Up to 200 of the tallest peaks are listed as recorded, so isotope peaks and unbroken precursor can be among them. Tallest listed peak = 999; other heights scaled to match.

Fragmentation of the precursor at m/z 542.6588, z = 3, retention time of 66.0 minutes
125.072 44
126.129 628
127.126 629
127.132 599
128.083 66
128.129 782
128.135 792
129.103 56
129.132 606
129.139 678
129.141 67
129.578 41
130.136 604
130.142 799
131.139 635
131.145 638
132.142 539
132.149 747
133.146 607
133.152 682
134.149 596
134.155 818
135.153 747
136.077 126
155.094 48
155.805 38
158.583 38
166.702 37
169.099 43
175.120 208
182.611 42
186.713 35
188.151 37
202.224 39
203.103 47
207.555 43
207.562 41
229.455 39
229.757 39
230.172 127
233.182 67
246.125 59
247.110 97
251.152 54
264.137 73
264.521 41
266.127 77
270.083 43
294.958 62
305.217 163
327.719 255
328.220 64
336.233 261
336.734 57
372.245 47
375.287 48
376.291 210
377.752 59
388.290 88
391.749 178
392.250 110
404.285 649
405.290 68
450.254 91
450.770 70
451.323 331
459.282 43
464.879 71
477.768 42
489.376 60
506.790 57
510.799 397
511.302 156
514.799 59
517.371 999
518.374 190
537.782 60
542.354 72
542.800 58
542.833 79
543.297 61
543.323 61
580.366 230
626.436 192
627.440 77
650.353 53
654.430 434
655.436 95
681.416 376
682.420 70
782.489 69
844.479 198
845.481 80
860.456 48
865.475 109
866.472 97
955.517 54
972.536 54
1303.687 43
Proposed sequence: (+304.21)-VIHQYTEK(+304.21)
Confidence: confident
Modifications: a TMTpro tag on the N-terminus and a TMTpro tag on K8 | Calculated monoisotopic mass: 1624.9434 Da | Bonds covered: 7 of 7 | Observed mass: 1624.955 Da | Order taken from the database: none
Ion assignments:
  126.129 reporter
  127.126 reporter
  127.132 reporter
  128.129 reporter
  128.135 reporter
  129.132 reporter
  129.139 reporter
  129.141 reporter
  130.136 reporter
  130.142 reporter
  131.139 reporter
  131.145 reporter
  132.142 reporter
  132.149 reporter
  133.146 reporter
  133.152 reporter
  134.149 reporter
  134.155 reporter
  135.153 reporter
  136.077 imm Y
  251.152 int IH
  266.127 int HQ
  305.217 intact tag
  327.719 b3^2
  328.220 b3^2 13C
  376.291 a1
  391.749 b4^2
  392.250 b4^2 13C
  404.285 b1
  405.290 b1 13C
  451.323 y1
  477.768 y5-18^2
  489.376 a2
  514.799 b6-18^2
  517.371 b2
  518.374 b2 13C
  580.366 y2
  626.436 a3
  627.440 a3 13C
  654.430 b3
  655.436 b3 13C
  681.416 y3
  682.420 y3 13C
  782.489 b4
  844.479 y4
  845.481 y4 13C
  955.517 y5-17
  972.536 y5

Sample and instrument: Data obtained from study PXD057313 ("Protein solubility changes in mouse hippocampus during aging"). The sample comes from Mus musculus. Sample conditions: run type: fraction series; material: hippocampus; fraction: 6. Digestion of the proteins employed trypsin. These are HCD spectra acquired on Orbitrap Exploris 480.